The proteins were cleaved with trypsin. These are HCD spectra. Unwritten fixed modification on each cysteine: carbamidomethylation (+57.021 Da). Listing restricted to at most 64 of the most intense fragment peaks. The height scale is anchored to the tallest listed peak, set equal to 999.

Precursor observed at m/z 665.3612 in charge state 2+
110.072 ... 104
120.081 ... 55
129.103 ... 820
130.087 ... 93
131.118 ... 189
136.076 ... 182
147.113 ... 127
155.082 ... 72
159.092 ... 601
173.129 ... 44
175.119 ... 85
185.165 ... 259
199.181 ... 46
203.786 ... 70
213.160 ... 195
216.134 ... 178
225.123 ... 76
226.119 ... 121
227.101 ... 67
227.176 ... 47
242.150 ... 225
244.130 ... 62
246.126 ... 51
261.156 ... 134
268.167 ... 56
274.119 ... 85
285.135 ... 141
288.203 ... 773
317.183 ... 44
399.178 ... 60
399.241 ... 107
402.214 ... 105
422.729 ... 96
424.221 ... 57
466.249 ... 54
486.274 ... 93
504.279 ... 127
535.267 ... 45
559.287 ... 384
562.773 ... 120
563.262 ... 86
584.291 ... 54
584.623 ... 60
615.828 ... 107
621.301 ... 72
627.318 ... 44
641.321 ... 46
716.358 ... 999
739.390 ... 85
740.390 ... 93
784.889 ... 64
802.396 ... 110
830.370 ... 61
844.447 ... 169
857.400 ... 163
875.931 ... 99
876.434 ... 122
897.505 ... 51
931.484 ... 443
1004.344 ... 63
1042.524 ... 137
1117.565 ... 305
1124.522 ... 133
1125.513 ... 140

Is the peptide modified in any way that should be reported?
Modifications to report: none.

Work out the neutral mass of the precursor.
It comes to 1328.708 Da, via (m/z − 1.00728) × 2.

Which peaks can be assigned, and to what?
| m/z | ion |
|---|---|
| 175.119 | y1 |
| 288.203 | y2 |
| 504.279 | y4 |
| 716.358 | y6 |
| 844.447 | y7 |
| 422.729 | y7²⁺ |
| 931.484 | y8 |
| 466.249 | y8²⁺ |
| 1117.565 | y9 |
| 559.287 | y9²⁺ |
| 615.828 | y10²⁺ |
| 213.160 | b2 |
| 399.241 | b3 |
| 486.274 | b4 |
| 1042.524 | b9 |
| 185.165 | a2 |
| 216.134 | int SK |
| 246.126 | int WS-CO |
| 274.119 | int WS |
| 402.214 | int WSK |
| 159.092 | immonium W |

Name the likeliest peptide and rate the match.
* VLWSKPDTDLR - confident, 99%

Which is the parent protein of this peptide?
Titin (TTN, Q8WZ42), residues 27145 to 27155.

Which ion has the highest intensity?
The peak at m/z 716.358 comes from y6, that is, the last 6 residues (PDTDLR), charge 1+.